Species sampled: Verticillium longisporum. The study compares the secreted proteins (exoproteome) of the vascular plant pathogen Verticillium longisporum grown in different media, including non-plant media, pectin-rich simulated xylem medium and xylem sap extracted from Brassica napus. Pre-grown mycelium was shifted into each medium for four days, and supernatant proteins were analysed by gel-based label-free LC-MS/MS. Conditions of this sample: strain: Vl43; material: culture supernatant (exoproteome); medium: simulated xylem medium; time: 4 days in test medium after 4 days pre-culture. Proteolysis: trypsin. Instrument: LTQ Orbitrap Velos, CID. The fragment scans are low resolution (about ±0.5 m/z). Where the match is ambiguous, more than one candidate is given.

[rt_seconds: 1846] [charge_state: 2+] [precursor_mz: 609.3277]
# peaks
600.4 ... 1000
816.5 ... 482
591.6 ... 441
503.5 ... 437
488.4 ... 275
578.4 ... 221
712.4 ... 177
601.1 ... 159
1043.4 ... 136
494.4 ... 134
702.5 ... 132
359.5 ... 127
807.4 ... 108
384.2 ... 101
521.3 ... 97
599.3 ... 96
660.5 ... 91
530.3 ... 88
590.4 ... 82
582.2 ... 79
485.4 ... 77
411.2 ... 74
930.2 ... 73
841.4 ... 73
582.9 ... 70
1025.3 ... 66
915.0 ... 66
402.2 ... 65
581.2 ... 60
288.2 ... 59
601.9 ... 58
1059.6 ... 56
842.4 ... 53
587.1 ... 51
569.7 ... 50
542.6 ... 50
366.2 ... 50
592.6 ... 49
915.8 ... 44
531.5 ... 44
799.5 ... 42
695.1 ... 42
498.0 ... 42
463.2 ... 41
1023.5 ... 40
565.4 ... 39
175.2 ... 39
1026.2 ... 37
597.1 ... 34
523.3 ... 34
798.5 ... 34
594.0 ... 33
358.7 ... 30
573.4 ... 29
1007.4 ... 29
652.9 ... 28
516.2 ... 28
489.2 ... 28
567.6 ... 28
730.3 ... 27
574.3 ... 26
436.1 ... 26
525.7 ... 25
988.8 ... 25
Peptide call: GTGSVNTLEALR
Certainty: 0.99
Modified residues: none
Explained intensity: 49%
Residues the ladder does not order: G1-T2, G3-V5, T7-L8
Fragment matches: 175.2 = y(1) | 288.2 = y(2) | 359.5 = y(3) | 384.2 = b(5)-H2O | 402.2 = b(5) | 488.4 = y(4) | 489.2 = y(4) M+1 | 516.2 = b(6) | 521.3 = y(10)-H2O++ | 530.3 = y(10)++ | 599.3 = b(7)-H2O | 600.4 = prec-H2O++ | 702.5 = y(6) | 712.4 = b(8)-H2O | 730.3 = b(8) | 798.5 = y(7)-H2O | 799.5 = y(7)-NH3 | 816.5 = y(7) | 841.4 = b(9)-H2O | 1043.4 = b(11) | 1059.6 = y(10)